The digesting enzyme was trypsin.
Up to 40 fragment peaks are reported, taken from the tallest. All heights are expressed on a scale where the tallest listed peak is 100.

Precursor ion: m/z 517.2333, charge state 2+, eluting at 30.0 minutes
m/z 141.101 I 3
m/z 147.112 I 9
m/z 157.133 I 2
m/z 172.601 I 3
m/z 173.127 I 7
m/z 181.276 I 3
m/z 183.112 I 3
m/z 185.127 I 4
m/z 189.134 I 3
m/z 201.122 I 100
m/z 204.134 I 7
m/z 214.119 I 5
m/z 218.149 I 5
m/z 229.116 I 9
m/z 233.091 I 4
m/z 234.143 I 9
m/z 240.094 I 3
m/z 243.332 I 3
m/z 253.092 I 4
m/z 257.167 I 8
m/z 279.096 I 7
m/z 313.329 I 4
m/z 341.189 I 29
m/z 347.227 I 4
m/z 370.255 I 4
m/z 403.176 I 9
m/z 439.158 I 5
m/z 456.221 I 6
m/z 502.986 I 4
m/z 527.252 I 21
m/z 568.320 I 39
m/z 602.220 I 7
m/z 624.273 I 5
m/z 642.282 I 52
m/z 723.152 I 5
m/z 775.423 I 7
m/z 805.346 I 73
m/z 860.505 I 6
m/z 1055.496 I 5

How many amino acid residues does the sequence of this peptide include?
The peptide has 9 residues.

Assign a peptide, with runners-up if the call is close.
DLYDADHGK, 0.99

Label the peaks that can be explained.
ion	m/z
y1	147.112
a2	201.122
y2	204.134
b2	229.116
int. DH	253.092
int. YD	279.096
y3	341.189
y7^2	403.176
int. DADH	439.158
y4	456.221
y5	527.252
y6-H2O	624.273
y6	642.282
y7	805.346

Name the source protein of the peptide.
ATP sulfurylase 1, chloroplastic (APS1, Q9LIK9), residues 363 to 371; the same sequence is also encoded elsewhere (other genes: 5).